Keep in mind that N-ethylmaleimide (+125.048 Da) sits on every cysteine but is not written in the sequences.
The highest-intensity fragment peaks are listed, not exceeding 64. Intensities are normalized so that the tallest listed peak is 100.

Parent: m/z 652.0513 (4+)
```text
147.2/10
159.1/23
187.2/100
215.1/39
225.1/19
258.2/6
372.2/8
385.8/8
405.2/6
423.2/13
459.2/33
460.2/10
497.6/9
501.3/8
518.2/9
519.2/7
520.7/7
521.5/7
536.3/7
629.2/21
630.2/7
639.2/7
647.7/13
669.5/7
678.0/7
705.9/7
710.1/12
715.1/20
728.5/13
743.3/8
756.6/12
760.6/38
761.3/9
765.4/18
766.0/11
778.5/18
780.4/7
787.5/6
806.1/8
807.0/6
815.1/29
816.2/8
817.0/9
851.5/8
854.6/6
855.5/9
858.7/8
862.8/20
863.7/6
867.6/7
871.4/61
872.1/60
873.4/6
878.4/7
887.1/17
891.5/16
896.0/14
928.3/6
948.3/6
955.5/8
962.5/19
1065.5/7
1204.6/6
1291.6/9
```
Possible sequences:
1) SHFEQWGTLTDCVVM[Oxidation]RDPNTK (0.99)
Calculated monoisotopic mass: 2604.1737 Da | Precursor mass error: +0.9 ppm | Backbone bonds with an ion: 12 of 20 | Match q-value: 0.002 | Measured neutral mass: 2604.176 Da | Residues the ladder does not order: S1-H2, D11-C12, V13-D17, P18-T20
Peak annotations: 147.2 = y1, 159.1 = immonium W, 225.1 = b2, 372.2 = b3, 459.2 = y4, 460.2 = y4 isotope, 501.3 = b4, 629.2 = b5, 630.2 = b5 isotope, 647.7 = precursor-H2O++++, 710.1 = y11++, 760.6 = y12++, 766.0 = b12++, 815.1 = b6 or b13++, 817.0 = y13++, 867.6 = y14++, 872.1 = b7, 896.0 = y15++, 955.5 = b8-H2O

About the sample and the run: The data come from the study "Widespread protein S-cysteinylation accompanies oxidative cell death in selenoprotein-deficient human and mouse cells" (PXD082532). The study's record names Homo sapiens and Mus musculus. The study asks whether disrupting selenocysteine metabolism upstream of GPX4 drives oxidative cell death, measuring protein S-cysteinylation. PSTK-knockout human HT-1080 cells and Txnrd1-knockout mouse Pfa1 cells were treated with or without buthionine sulfoximine to deplete glutathione, in the presence of liproxstatin-1, and cysteinylated, NEM-capped and unmodified cysteines were quantified in the same run. The sample: extract: in-gel tryptic digest. Digested with trypsin. Instrument = Orbitrap Fusion Lumos; fragmentation = HCD. Fragment tolerance: 0.5 m/z.